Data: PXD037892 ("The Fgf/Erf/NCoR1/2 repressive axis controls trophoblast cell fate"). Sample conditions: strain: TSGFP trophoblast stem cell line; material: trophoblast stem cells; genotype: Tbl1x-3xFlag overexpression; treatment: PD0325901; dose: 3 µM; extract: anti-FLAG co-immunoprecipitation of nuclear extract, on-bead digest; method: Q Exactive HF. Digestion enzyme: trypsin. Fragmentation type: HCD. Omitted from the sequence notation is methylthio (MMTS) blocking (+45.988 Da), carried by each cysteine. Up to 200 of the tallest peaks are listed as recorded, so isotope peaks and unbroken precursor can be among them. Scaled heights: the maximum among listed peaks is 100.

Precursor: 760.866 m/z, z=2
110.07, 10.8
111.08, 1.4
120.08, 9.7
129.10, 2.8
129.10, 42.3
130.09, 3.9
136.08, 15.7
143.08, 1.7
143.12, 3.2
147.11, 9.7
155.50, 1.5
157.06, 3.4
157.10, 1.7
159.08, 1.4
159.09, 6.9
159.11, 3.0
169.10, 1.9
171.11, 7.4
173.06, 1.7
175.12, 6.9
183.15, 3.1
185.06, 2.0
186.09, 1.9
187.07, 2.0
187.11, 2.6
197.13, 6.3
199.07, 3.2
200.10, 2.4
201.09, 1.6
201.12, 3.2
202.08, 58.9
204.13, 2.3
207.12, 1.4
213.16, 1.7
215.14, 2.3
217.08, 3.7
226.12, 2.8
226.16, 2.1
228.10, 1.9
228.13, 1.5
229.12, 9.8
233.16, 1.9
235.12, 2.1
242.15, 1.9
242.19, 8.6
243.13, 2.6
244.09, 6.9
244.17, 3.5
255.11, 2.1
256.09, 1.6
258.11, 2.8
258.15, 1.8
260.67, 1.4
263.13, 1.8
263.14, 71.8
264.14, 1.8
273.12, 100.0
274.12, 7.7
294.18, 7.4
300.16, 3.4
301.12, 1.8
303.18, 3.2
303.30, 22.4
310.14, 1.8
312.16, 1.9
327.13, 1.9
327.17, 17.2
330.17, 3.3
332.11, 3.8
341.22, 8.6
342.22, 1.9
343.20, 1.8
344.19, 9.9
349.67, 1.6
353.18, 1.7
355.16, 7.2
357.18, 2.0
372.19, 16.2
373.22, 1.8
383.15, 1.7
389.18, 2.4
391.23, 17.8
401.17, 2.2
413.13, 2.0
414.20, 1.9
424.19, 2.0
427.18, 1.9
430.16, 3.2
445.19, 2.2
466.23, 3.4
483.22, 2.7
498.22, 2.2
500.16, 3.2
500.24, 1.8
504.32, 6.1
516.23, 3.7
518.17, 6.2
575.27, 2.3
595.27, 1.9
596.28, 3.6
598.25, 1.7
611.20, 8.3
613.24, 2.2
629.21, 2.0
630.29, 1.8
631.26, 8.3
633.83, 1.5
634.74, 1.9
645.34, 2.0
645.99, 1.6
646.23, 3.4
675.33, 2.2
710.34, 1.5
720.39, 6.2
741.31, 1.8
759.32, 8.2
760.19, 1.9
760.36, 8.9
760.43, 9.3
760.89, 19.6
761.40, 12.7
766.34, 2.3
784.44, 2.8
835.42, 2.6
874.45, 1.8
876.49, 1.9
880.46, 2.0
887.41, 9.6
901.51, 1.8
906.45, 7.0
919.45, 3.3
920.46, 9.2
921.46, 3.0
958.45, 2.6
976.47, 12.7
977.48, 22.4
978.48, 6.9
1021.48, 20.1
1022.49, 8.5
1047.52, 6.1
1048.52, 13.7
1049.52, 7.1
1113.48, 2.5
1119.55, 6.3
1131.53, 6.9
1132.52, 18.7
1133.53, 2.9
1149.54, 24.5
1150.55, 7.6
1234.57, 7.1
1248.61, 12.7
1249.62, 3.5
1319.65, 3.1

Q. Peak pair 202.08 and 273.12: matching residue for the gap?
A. A difference of 71.04 is observed; it matches alanine (A), residue mass 71.04.

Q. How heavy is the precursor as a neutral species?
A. 1519.717 Da, calculated as (m/z − 1.00728) × 2.

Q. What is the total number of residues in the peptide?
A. The peptide is 14 residues long.

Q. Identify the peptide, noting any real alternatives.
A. SNAVQDADSELKPF (prob. 99%)

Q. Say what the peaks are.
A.
120.08,imm(F)
143.12,int(AV-CO)
159.08,int(DA-CO)
171.11,int(AV)
185.06,b2-NH3
186.09,int(NA)
187.07,int(DA)
199.07,int(SE-H2O)
202.08,b2
215.14,int(EL-CO)
217.08,int(SE)
226.16,int(KP)
228.13,int(VQ)
242.19,int(LK)
243.13,int(EL)
244.09,int(QD)
255.11,b3-H2O
256.09,b3-NH3
263.14,y2
264.14,y2 iso1
273.12,b3
274.12,b3 iso1
312.16,int(SEL-H2O)
330.17,int(SEL)
332.11,int(DSE)
344.19,a4
355.16,b4-NH3
372.19,b4
373.22,y3-H2O
391.23,y3
414.20,int(AVQD)
430.16,int(QDAD)
445.19,int(DSEL)
483.22,b5-NH3
500.24,b5
504.32,y4
575.27,y10^2+
598.25,b6-NH3
720.39,y6
835.42,y7
906.45,y8
1021.48,y9
1022.49,y9 iso1
1113.48,b11-NH3
1131.53,y10-H2O
1132.52,y10-NH3
1149.54,y10
1150.55,y10 iso1
1248.61,y11
1249.62,y11 iso1
1319.65,y12